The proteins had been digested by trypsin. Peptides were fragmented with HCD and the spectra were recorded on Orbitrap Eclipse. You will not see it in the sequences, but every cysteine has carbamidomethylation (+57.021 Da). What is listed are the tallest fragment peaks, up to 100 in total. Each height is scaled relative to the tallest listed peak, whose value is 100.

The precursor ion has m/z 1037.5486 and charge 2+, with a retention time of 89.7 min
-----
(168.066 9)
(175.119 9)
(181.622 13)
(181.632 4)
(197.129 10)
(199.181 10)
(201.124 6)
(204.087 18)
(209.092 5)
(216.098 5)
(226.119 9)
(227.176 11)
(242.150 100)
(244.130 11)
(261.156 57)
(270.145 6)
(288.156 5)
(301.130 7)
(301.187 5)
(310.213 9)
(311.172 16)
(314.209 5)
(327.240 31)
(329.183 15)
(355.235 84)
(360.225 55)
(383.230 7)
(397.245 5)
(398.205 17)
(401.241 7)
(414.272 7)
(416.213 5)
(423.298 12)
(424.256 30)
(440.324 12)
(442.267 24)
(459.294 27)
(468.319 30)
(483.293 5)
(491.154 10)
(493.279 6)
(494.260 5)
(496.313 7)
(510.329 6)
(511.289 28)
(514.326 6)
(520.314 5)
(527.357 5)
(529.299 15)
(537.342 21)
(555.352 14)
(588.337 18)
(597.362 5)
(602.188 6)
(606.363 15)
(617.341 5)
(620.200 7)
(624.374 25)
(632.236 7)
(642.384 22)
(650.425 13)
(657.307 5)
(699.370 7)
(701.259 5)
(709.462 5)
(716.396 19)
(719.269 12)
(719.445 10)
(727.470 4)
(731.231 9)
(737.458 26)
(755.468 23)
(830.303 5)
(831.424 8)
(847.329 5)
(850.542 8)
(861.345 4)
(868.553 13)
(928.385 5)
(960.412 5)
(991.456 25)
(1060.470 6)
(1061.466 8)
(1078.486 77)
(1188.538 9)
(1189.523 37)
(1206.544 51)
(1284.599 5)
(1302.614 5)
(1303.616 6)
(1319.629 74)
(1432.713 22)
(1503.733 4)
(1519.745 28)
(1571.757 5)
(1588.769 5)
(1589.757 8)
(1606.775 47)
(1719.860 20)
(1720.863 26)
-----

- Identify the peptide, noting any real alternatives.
  GAIILSSLLQSCDQEVVNK, 99%

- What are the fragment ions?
  b3 = 242.150, b4 = 355.235, y9 = 1078.486, y11 = 1319.629, y2 = 261.156, y3 = 360.225, y10 = 1206.544, y14 = 1606.775, y10-NH3 = 1189.523, a4 = 327.240, b5 = 468.319, y13 = 1519.745, y4 = 459.294, b8-H2O = 737.458, y15 M+1 = 1720.863, b7-H2O = 624.374, y8 = 991.456, y4-NH3 = 442.267, b8 = 755.468, y12 = 1432.713, b7 = 642.384, b6-H2O = 537.342, y15 = 1719.860, y6 = 716.396, y5 = 588.337, internal-LQS-H2O = 311.172, internal-LQS = 329.183, b6 = 555.352, b9 = 868.553, a5 = 440.324, internal-II = 227.176, y2-NH3 = 244.130, internal-II-CO = 199.181, internal-QSCD = 491.154, y10-H2O = 1188.538, y7 = 831.424, y14-NH3 = 1589.757, b9-H2O = 850.542, y9-NH3 = 1061.466, internal-ILSS = 401.241, y6-NH3 = 699.370, internal-LS = 201.124, y11-NH3 M+1 = 1303.616, internal-LSS-H2O = 270.145, y9-H2O = 1060.470, y11-NH3 = 1302.614, a6 = 527.357, internal-LSS = 288.156, y14-H2O = 1588.769, internal-ILS = 314.209, internal-QS = 216.098, a8 = 727.470

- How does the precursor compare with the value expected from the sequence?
  The m/z should be 1037.5461 in theory, so the error is +2.4 ppm.

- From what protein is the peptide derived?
  Pumilio homolog 3 (Pum3, A0A9J7GRI4), residues 613 to 631 (not unique: other genes encoding it, 1).